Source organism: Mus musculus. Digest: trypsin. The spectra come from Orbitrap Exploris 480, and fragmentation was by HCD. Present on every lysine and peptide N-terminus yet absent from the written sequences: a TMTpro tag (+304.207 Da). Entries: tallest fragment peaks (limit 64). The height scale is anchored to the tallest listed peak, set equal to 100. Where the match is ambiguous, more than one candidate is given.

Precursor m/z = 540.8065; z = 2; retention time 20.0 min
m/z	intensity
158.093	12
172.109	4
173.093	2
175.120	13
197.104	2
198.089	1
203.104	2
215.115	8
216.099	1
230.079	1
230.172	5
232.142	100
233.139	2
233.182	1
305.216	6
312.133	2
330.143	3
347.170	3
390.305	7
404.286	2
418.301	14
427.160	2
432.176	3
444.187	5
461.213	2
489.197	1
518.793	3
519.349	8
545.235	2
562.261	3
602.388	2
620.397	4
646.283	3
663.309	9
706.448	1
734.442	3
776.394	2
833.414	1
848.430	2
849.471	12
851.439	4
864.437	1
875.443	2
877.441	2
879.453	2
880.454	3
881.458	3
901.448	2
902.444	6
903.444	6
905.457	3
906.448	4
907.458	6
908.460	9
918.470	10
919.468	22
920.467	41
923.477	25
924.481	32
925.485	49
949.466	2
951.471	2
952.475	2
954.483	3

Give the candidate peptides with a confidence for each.
ITTNDGR
Assignment confidence: almost certain, 99%

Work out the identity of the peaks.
{"158.093": "y1-NH3", "175.120": "y1", "198.089": "int TN-H2O", "203.104": "int TT", "215.115": "y2-NH3", "216.099": "int TN", "230.079": "int ND", "232.142": "y2", "305.216": "whole tag", "330.143": "y3-NH3", "347.170": "y3", "390.305": "a1", "418.301": "b1", "432.176": "int TTND", "444.187": "y4-NH3", "461.213": "y4", "519.349": "b2", "545.235": "y5-NH3", "562.261": "y5", "602.388": "b3-H2O", "620.397": "b3", "646.283": "y6-NH3", "663.309": "y6", "706.448": "a4", "734.442": "b4", "849.471": "b5"}

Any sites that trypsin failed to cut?
No.

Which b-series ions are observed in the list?
b1, b2, b3, b4 and b5.

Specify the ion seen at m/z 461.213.
The signal at m/z 461.213 is annotated y4: the last 4 residues (NDGR), charge 1+.